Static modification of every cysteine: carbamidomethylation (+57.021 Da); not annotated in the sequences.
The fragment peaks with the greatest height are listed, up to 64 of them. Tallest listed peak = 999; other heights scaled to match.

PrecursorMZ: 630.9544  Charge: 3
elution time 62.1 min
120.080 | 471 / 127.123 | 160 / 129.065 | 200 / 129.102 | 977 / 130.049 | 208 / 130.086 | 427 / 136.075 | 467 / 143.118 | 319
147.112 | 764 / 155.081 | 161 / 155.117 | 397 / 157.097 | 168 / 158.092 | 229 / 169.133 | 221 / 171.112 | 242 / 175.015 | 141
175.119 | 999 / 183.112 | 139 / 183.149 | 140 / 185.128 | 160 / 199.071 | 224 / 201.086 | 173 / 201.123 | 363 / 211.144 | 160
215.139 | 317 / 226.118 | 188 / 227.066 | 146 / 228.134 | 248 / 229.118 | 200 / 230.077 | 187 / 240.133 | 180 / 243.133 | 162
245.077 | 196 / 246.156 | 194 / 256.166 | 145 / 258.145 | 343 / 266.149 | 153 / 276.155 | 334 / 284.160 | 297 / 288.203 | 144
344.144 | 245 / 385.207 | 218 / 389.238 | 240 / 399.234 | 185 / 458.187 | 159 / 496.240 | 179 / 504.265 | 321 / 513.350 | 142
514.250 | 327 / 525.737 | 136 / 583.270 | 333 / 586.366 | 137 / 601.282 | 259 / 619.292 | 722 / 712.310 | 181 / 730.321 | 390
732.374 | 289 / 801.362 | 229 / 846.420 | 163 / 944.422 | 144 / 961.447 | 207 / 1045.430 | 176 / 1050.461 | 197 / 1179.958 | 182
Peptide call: (+26)-KETESEAEDNLDDLEK - good, 90%
Precursor mass error: +1.9 ppm
Bonds covered: 15 of 15
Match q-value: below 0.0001
Source protein: Serine/arginine repetitive matrix protein 1 (SRRM1, Q8IYB3)
Precursor neutral mass: 1889.841 Da
Residues whose order the peaks leave open: none
What each peak is: 147.112 (y1); 276.155 (y2); 389.238 (y3); 504.265 (y4); 619.292 (y5); 732.374 (y6); 846.420 (y7); 961.447 (y8); 155.117 (b1); 284.160 (b2); 385.207 (b3); 514.250 (b4); 601.282 (b5); 730.321 (b6); 801.362 (b7); 1045.430 (b9); 129.102 (y1-H2O); 130.086 (y1-NH3); 258.145 (y2-H2O); 944.422 (y8-NH3); 266.149 (b2-H2O); 496.240 (b4-H2O); 583.270 (b5-H2O); 712.310 (b6-H2O); 127.123 (a1); 256.166 (a2); 201.086 (EA internal); 201.123 (LD-CO internal); 215.139 (LE-CO internal); 227.066 (ED-H2O internal); 228.134 (NL internal); 229.118 (LD internal); 230.077 (DN internal); 243.133 (LE internal); 245.077 (ED internal); 344.144 (LDD internal); 458.187 (DNLD internal)

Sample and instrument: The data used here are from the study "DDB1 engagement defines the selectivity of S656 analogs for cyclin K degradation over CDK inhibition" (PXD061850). The sample was prepared from Homo sapiens. Conditions of this sample: strain: OCI-AML5; material: cells. Enzymatic digestion was performed using trypsin. MS/MS on Q Exactive HF, fragmentation by HCD.